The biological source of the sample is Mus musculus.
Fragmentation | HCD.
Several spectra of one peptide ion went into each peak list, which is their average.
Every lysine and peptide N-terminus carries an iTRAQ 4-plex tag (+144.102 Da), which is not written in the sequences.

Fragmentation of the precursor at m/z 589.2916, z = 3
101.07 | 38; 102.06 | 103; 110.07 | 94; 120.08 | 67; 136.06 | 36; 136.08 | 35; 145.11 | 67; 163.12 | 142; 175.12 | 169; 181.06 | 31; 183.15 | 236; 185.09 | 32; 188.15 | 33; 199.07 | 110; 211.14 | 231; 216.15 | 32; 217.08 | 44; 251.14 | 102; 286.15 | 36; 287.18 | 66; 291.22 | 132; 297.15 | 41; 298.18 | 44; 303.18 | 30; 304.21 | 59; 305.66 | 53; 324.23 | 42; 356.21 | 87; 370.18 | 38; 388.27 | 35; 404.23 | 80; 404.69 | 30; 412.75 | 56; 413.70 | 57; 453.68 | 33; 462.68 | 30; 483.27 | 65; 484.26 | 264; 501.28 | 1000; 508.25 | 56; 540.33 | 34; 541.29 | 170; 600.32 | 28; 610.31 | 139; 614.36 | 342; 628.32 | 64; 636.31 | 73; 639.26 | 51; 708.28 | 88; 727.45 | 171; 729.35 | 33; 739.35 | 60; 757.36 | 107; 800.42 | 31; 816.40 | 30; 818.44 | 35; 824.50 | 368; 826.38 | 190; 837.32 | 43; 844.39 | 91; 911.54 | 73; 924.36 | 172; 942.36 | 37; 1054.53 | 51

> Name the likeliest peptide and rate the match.
AAS[Phospho]QGSESPLLPTQR
Certainty: very high

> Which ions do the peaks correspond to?
101.07 (Q immonium); 102.06 (E immonium); 145.11 (cleaved tag); 175.12 (y1); 183.15 (int(PL-CO)); 185.09 (int(SP)); 188.15 (a1); 199.07 (int(SE-H2O)); 211.14 (int(PL)); 216.15 (b1); 217.08 (int(SE)); 251.14 (y4++); 286.15 (y2-NH3); 287.18 (b2); 298.18 (int(SPL)); 303.18 (y2); 324.23 (int(PLL)); 356.21 (b3-H3PO4); 404.23 (y3); 412.75 (y7++); 483.27 (y4-H2O); 484.26 (b4-H3PO4); 501.28 (y4); 541.29 (b5-H3PO4); 614.36 (y5); 628.32 (b6-H3PO4); 639.26 (b5); 708.28 (b6-H2O); 727.45 (y6); 757.36 (b7-H3PO4); 824.50 (y7); 837.32 (b7-H2O); 844.39 (b8-H3PO4); 911.54 (y8); 924.36 (b8-H2O); 942.36 (b8); 1054.53 (b10-H3PO4)

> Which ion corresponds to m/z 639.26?
m/z 639.26, ion b5, the first 5 residues (AASQG), charge 1+.